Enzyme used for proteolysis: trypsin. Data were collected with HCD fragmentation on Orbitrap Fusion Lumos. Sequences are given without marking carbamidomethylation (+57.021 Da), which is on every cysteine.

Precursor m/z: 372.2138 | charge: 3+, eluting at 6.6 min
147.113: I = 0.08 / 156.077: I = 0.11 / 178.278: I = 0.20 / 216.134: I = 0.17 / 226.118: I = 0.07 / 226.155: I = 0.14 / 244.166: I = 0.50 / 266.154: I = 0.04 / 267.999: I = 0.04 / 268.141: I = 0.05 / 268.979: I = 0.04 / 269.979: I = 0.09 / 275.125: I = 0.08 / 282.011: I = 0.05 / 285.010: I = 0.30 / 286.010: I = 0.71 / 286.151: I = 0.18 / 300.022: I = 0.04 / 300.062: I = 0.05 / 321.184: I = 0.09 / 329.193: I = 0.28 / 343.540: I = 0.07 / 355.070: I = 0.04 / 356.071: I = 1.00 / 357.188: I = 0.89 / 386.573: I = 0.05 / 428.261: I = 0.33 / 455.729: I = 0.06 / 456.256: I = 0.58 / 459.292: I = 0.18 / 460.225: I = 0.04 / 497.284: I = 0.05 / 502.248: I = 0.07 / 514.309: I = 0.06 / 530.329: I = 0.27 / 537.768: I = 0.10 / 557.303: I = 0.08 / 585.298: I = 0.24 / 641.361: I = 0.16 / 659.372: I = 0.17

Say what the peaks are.
y(1) +K 147.113
y(2) +P 244.166
y(4) +SK 459.292
y(5) +A 530.329
y(6) +E 659.372
b(2) +RE 286.151
b(3) +A 357.188
b(4) +V 456.256
b(5) +E 585.298
y(2)-18 226.155
y(6)-18 641.361
y(6)-18^2 321.184
b(2)-18 268.141
a(3) 329.193
a(4) 428.261
a(5) 557.303
internal SK 216.134

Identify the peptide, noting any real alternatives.
REAVEASKPK, almost certain

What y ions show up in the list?
y1, y2, y4, y5 and y6.